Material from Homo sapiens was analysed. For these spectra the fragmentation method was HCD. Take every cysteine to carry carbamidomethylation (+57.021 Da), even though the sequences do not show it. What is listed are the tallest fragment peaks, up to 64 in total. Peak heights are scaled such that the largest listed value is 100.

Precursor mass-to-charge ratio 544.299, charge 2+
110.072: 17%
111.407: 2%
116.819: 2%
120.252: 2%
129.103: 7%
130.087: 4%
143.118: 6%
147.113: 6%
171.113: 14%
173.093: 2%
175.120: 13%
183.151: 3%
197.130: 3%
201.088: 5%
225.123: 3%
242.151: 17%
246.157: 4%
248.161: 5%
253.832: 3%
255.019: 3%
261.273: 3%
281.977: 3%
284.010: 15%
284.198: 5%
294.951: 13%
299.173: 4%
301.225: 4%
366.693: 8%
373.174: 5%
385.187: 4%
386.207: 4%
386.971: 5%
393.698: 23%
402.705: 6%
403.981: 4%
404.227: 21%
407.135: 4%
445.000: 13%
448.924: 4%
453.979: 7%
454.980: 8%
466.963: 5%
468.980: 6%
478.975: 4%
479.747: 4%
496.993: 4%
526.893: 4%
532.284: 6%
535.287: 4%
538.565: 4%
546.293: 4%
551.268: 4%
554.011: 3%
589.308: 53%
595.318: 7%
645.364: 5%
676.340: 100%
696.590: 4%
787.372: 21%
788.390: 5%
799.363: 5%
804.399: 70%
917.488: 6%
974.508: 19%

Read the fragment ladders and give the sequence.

With a charge of 2+, the precursor at m/z 544.299 amounts to 1086.583 Da as a neutral molecule.

y ions in order from the C-terminus, measured from water plus a proton (19.018):
y1 175.120: +156.102 = R
y2 246.157: +71.037 = A
y4 404.227: +158.070 = a gap consistent with A + S, or G + T
y5 532.284: +128.057 = Q
y6 589.308: +57.024 = G
y7 676.340: +87.032 = S
y8 804.399: +128.059 = Q
y9 917.488: +113.089 = L/I
y10 974.508: +57.020 = G
Delta (MH+ - last y): 113.08 = L/I

For the b series, read from the N-terminus and start from a proton (1.007):
b2 171.113: +170.106 = a gap consistent with A + V, or G + L/I
b3 284.198: +113.085 = L/I

Putting the steps together: LGLQSGQ<158.070>AR. This is not a full sequence. L stands for leucine or isoleucine, which have the same mass.

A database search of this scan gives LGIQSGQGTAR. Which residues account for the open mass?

158.070: GT, 158.069 by calculation
The whole peptide comes to 1086.578 Da, against 1086.583 measured.

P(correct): 0.99
Ion assignments:
  143.118 a2+
  171.113 b2+
  173.093 int TA
  175.120 y1+
  242.151 int IQ
  246.157 y2+
  284.198 b3+
  299.173 int GIQ
  386.207 int GIQS
  393.698 y8-H2O++
  402.705 y8++
  404.227 y4+
  532.284 y5+
  589.308 y6+
  676.340 y7+
  787.372 y8-NH3+
  804.399 y8+
  917.488 y9+
  974.508 y10+